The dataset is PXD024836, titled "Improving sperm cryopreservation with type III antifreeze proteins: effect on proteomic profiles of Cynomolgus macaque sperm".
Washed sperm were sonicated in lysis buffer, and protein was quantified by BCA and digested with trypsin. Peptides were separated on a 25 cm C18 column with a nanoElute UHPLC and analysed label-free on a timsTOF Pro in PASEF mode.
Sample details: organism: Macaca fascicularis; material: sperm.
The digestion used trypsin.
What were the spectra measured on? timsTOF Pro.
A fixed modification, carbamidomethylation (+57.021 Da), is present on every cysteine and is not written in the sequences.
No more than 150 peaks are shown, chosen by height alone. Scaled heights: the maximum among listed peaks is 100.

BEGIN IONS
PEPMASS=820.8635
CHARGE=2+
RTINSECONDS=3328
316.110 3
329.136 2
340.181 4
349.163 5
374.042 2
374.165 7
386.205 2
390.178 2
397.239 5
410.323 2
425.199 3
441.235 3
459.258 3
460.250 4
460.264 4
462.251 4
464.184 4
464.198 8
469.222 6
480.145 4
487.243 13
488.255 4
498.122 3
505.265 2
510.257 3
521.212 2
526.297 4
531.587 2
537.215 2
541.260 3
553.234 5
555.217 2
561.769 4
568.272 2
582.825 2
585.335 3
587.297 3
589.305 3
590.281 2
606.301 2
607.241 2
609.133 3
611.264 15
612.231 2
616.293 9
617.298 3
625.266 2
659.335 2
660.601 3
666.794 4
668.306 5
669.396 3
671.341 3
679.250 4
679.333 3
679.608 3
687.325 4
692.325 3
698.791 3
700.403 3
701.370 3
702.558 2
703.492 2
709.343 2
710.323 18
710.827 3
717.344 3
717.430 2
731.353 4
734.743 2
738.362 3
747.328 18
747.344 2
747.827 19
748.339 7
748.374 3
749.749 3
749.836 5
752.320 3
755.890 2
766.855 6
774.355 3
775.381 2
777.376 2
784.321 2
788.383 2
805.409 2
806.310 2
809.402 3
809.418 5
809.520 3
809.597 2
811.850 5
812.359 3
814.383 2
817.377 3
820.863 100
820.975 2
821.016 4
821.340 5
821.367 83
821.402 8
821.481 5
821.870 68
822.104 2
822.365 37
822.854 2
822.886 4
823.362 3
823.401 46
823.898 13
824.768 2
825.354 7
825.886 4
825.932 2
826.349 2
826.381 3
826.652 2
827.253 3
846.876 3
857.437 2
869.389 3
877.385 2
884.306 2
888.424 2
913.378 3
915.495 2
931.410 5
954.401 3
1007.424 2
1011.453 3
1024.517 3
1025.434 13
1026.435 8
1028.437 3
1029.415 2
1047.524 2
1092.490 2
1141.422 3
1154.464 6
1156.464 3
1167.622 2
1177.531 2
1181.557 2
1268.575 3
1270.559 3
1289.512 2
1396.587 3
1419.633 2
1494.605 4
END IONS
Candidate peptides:
- FPELEAEDVFDSDK (confident)
Mods: none
Elemental formula: C73H105N15O28
Calculated mass: 1639.7253 Da
Mass error: -7.9 ppm
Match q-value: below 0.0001
Interpreted peaks:
316.110	int. AED
340.181	int. PEL
349.163	y3
374.165	b3
459.258	a4
464.198	y4
469.222	int. PELE
487.243	b4
611.264	y5
616.293	b5
617.298	b5 M+1
625.266	y11-H2O++
659.335	a6
687.325	b6
692.325	y6-H2O
698.791	y12++
710.323	y6
747.328	y13++
747.827	y13++ M+1
811.850	parent-H2O++
812.359	parent-H2O++ M+1
820.863	parent++
825.354	y7
913.378	b8-H2O
931.410	b8
954.401	y8
1007.424	y9-H2O
1025.434	y9
1026.435	y9 M+1
1154.464	y10
1177.531	b10
1396.587	y12
1494.605	b13